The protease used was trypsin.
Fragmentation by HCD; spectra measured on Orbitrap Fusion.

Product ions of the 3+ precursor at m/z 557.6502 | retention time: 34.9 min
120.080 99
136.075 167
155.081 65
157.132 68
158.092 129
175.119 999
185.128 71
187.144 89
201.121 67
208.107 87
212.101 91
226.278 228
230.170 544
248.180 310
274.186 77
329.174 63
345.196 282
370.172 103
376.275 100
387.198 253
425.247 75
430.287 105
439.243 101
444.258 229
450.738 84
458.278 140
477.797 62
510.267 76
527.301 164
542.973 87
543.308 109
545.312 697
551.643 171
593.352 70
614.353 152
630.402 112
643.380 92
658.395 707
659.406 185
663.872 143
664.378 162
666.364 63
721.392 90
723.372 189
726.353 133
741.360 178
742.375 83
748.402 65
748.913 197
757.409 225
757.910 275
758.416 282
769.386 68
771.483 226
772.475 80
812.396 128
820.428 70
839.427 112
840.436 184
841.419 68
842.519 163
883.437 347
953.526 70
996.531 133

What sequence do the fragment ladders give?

The precursor at m/z 557.6502, charge 3+, has a neutral mass of 1669.929 Da.

y series, C-terminal end first, starting from the mass of water plus a proton (19.018):
y1 175.119: +156.101 = R
y3 387.198: +212.079 = possibly D + P (order not shown)
y4 543.308: +156.110 = R
The last y ion falls 1127.63 short of MH+, which corresponds to an unresolved gap

The b ladder begins at 1.007 (a proton) and is read from the N-terminus:
b1 345.196: +344.189 = D with the terminal +229.16
b2 444.258: +99.062 = V
b3 545.312: +101.054 = T
b4 658.395: +113.083 = L/I
b5 771.483: +113.088 = L/I
b6 842.519: +71.036 = A

Joining the ladders at b 842.519 and y 543.308: 286.12 = an unresolved gap

So far the sequence reads (+229.16)-DVTLLA(286.12 Da)R(212.079 Da)R, with masses in place of the unread parts. Mass does not tell L from I, so L stands for either.

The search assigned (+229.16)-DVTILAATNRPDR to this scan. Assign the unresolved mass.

ATN accounts for the 286.12 gap (calc. 286.128).
PD accounts for the 212.079 gap (calc. 212.080).
The peptide's calculated mass is 1669.931 Da.

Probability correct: 99%
Explained peaks: 175.119 [y1]; 658.395 [b4]; 545.312 [b3]; 230.170 [tag ion]; 883.437 [y8-NH3]; 345.196 [b1]; 387.198 [y3]; 444.258 [b2]; 771.483 [b5]; 748.913 [b12(2+)]; 741.360 [y6-NH3]; 551.643 [parent-H2O(3+)]; 527.301 [b3-H2O]; 842.519 [b6]; 664.378 [y12(2+) isotope]; 614.353 [y11(2+)]; 663.872 [y12(2+)]; 996.531 [y9-NH3]; 158.092 [y1-NH3]; 812.396 [y7-NH3]; 630.402 [a4]; 543.308 [y4]; 370.172 [y3-NH3]; 450.738 [y8(2+)]; 185.128 [internal LA]; 157.132 [internal LA-CO]; 201.121 [internal VT]; 329.174 [y5(2+)]